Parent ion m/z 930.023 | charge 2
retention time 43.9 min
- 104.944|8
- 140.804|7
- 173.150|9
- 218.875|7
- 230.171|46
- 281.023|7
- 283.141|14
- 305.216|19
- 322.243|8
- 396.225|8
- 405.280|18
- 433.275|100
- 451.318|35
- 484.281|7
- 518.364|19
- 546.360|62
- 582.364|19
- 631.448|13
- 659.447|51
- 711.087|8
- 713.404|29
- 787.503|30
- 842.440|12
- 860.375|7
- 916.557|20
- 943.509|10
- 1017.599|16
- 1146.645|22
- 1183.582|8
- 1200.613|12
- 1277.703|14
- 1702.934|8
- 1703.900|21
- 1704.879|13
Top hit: [+304.2071]-QLLQETEMMK[+304.2071]
Estimated confidence: confident, 99%
Competing matches: none in contention
Molecular formula: C68[13C]14H141N15[15N]4O24S2
Explained intensity: 75%
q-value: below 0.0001
Species: Mus musculus
Neutral mass: 1858.031 Da
Stretches of unproven order: none
Peak identities:
tag ion 305.216
a(1) 405.280
b(1) 433.275
y(1) 451.318
int. LLQE 484.281
a(2) 518.364
b(2) 546.360
y(2) 582.364
a(3) 631.448
b(3) 659.447
y(3) 713.404
b(4) 787.503
y(4) 842.440
b(5) 916.557
y(5) 943.509
b(6) 1017.599
b(7) 1146.645
y(7)-17 1183.582
y(7) 1200.613
b(8) 1277.703

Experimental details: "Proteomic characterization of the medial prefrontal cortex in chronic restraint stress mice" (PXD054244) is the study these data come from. The sample under study is from Mus musculus. Sample conditions: material: medial prefrontal cortex. Proteolysis: trypsin. MS/MS acquired on Orbitrap Fusion Lumos.